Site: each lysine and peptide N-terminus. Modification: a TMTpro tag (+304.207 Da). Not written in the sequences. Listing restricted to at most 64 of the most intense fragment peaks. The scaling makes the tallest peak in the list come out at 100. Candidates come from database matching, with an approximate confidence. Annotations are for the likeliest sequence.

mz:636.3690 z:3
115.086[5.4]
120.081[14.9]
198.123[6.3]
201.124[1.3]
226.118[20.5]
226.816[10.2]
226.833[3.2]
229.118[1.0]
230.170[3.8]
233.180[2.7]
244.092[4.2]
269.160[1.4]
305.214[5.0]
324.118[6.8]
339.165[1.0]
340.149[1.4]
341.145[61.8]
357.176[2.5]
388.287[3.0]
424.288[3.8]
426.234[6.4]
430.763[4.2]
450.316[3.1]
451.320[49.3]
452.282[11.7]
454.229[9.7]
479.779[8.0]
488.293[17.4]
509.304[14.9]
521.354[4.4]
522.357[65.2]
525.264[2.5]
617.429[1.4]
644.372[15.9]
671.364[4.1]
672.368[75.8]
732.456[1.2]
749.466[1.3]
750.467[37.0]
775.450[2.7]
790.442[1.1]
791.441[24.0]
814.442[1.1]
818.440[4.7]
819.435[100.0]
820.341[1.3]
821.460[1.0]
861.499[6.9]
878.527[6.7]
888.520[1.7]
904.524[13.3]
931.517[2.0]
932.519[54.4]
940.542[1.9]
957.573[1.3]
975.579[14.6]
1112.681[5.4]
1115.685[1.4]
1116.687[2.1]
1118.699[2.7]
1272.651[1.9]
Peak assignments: 120.08 is F immonium; 198.12 is int(PQ-CO); 201.12 is int(DL-CO); 226.12 is int(PQ); 229.12 is int(DL); 244.09 is int(QD); 305.21 is cleaved tag; 341.15 is int(PQD); 357.18 is int(QDL); 424.29 is a1+; 430.76 is y5-H2O++; 451.32 is y1+; 452.28 is b1+; 454.23 is int(LPQD); 479.78 is y6-NH3++; 488.29 is y6++; 509.30 is b2+; 522.36 is y2+; 525.26 is int(PQDLA); 617.43 is y3-H2O+; 644.37 is a3+; 672.37 is b3+; 732.46 is y4-H2O+; 750.47 is y4+; 791.44 is a4+; 819.44 is b4+; 861.50 is y5-NH3+; 878.53 is y5+; 904.52 is a5+; 932.52 is b5+; 957.57 is y6-H2O+; 975.58 is y6+; 1272.65 is b8+
Putative peptide: FGYFLPQDLAK [0.99]
Modifications: only the fixed ones; Elemental formula: C80[13C]14H141N15[15N]4O22; Error: +0.1 ppm; Bonds covered: 10 of 10; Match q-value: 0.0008; Order taken from the database: none

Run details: The peptides come from proteins digested with trypsin. The mass spectrometer was Orbitrap Fusion Lumos.